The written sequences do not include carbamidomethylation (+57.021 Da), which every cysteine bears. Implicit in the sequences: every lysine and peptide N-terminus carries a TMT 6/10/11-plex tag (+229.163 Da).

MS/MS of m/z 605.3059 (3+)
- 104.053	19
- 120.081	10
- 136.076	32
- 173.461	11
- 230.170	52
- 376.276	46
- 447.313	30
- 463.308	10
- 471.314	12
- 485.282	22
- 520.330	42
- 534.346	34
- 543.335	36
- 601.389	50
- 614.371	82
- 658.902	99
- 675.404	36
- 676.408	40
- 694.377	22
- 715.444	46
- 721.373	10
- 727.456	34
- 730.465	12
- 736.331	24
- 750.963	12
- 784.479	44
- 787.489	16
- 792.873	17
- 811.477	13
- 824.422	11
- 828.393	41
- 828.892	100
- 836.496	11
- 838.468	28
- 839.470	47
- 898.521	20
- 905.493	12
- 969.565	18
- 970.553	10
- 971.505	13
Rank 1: IGAFGYMECSAK, carrying a sodium ion in place of a proton (+21.982 Da) at an undetermined site [90%]
Source protein: Transforming protein RhoA (RHOA, P61586)
Taxon: Homo sapiens
Fragment ions: y1 at 376.276, y2 at 447.313, y3 at 534.346, y4 at 694.377, y11++ at 736.331, b3 at 471.314, b5 at 675.404, b6 at 838.468, immonium M at 104.053, immonium F at 120.081, immonium Y at 136.076, whole tag at 230.170

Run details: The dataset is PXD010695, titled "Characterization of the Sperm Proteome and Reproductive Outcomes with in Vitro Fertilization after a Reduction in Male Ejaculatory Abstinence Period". The sample analysed here came from Homo sapiens. Sample details: material: sperm from semen; clinical group: normal. Proteins were cut into peptides with trypsin. Precursors were fragmented using HCD; instrument: Orbitrap Fusion.